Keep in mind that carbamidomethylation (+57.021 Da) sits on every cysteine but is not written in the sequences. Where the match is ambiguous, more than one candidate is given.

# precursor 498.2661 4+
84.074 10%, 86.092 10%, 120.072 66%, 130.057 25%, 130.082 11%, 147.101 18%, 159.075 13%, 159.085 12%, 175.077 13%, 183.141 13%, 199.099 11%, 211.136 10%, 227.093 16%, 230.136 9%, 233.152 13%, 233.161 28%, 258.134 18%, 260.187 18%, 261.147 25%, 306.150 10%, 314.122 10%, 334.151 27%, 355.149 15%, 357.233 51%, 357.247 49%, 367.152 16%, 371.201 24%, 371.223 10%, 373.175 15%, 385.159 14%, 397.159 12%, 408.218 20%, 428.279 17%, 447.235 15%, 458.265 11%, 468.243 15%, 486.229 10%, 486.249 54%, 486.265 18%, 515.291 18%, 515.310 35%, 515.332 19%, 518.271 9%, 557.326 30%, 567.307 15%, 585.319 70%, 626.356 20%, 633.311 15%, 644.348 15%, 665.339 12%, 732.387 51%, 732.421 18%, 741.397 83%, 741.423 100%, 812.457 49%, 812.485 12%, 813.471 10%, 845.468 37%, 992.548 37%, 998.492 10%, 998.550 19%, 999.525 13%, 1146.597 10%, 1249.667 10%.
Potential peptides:
1) KEDLVFIFWAPESAPLK, probability 0.99
Modifications: none | Formula: C97H144N20O25 | Calculated monoisotopic mass: 1989.0612 Da | Error: -13.0 ppm | Intensity explained: 48% | Bonds covered: 12 of 16 | Precursor neutral mass: 1989.035 Da | Order not fixed by the main ion series: K1-D3, P15-K17
Fragment matches: 159.08 (internal-SA) | 334.15 (internal-FW) | 357.25 (y3) | 373.18 (b3) | 428.28 (y4) | 447.24 (internal-IFW) | 468.24 (b4-H2O) | 486.25 (b4) | 515.31 (y5) | 518.27 (internal-IFWA) | 557.33 (a5) | 567.31 (b5-H2O) | 585.32 (b5) | 626.36 (y6-H2O) | 644.35 (y6) | 665.34 (b11-NH3²⁺) | 732.39 (b6) | 741.42 (y7) | 812.46 (y8) | 845.47 (b7) | 992.55 (b8) | 998.55 (y9) | 1249.67 (b10)

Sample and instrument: Species of origin: Homo sapiens. The sample: strain: induced pluripotent stem cell line 606A1, passage 46; material: cell lysate. Cleaved with trypsin. Instrument = TripleTOF 5600.